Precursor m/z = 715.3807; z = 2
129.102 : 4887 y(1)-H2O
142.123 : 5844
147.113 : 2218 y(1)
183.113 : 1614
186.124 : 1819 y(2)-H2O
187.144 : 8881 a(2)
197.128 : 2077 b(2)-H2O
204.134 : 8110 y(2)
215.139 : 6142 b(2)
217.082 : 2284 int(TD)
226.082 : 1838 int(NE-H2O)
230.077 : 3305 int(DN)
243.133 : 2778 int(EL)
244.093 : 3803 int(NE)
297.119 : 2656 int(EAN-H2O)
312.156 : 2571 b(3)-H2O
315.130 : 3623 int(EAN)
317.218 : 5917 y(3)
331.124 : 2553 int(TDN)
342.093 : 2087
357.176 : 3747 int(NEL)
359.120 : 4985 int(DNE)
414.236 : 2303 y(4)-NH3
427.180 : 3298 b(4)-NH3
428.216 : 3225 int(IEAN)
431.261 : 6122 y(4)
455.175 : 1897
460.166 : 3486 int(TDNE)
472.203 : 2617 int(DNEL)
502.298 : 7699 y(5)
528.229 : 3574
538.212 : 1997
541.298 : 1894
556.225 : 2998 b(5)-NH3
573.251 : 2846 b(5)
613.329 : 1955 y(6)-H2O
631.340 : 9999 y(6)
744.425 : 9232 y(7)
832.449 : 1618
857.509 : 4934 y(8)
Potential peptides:
1. ITDNELIEANLGK [0.99]
Modifications: none
Chemical formula: C61H104N16O23
Monoisotopic mass: 1428.7460 Da
Precursor mass error: +0.6 ppm
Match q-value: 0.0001
Order taken from the database: I1-T2, D3-E5

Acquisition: The protein sample was treated with trypsin for digestion. Run on Q Exactive.